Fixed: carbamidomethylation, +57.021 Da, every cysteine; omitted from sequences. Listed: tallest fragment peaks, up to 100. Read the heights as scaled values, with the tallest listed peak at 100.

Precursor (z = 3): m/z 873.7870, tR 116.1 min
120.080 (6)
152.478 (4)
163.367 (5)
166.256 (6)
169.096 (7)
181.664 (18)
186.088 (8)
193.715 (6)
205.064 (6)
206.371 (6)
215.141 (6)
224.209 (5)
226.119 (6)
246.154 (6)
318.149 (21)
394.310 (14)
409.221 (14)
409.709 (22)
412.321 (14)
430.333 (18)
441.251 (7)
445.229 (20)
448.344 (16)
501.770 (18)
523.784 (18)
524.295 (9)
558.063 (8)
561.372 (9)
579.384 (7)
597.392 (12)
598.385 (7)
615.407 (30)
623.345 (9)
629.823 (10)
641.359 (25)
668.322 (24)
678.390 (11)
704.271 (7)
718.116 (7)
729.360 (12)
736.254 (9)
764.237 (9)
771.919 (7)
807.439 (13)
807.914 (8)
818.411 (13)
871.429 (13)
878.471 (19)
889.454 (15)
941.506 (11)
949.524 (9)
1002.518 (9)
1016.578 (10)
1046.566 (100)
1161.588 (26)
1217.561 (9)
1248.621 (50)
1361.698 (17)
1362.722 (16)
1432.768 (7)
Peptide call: M(ox)GISAATVAALGQALSDPAAEVAVYAR
Confidence: confident
Calculated mass: 2618.3374 Da
Precursor error: +0.7 ppm
Intensity explained: 47%
Bonds covered: 16 of 26
Protein: ESX-5 secretion-associated protein EspG5 (espG5, O53943)
Location: 202-228
Organism: Mycobacterium tuberculosis
Precursor neutral mass: 2618.339 Da
Identified fragments: y2 246.154, y3 409.221, y6 678.390, y7 807.439, y8 878.471, y9 949.524, y10 1046.566, y10²⁺ 523.784, y11 1161.588, y12 1248.621, y13 1361.698, y14 1432.768, b2 205.064, b3 318.149, b9 818.411, b10 889.454, b11 1002.518, b8-H2O 729.360, b10-H2O 871.429, int(PA) 169.096, int(GQ) 186.088

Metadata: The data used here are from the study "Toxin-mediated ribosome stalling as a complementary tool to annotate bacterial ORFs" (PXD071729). Sample species: Mycobacterium tuberculosis H37Rv. Digest: trypsin. The mass spectrometer was Orbitrap Eclipse.